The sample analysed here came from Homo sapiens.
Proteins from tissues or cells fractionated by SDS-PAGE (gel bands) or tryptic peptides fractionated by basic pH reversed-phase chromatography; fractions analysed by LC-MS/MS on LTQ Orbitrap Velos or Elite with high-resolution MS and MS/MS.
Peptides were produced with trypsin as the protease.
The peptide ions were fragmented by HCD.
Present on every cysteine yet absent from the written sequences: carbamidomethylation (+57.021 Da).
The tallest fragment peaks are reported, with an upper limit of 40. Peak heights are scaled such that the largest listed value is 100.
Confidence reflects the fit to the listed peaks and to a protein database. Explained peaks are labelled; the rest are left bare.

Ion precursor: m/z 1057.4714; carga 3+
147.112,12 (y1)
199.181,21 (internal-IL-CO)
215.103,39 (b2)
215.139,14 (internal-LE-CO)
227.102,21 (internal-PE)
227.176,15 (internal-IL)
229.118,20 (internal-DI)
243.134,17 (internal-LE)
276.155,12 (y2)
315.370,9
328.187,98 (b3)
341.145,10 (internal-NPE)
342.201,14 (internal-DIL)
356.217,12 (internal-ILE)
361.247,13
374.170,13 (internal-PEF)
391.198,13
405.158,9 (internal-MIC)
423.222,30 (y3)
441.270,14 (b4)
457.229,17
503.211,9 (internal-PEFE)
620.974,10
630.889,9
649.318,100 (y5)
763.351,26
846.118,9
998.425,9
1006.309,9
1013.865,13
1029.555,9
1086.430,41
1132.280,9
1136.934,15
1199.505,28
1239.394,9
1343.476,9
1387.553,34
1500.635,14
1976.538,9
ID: VDILENQTMDN[+0.9840]HMQLGMICYNPEFEK, long shot; VDILEN[+0.9840]QTMDNHMQLGMICYNPEFEK, long shot; VDILENQTMDNHMQ[+0.9840]LGMICYNPEFEK, long shot; VDILENQTMDNHMQLGMICYNPEFEK at M+1, long shot
Precursor neutral mass: 3169.392 Da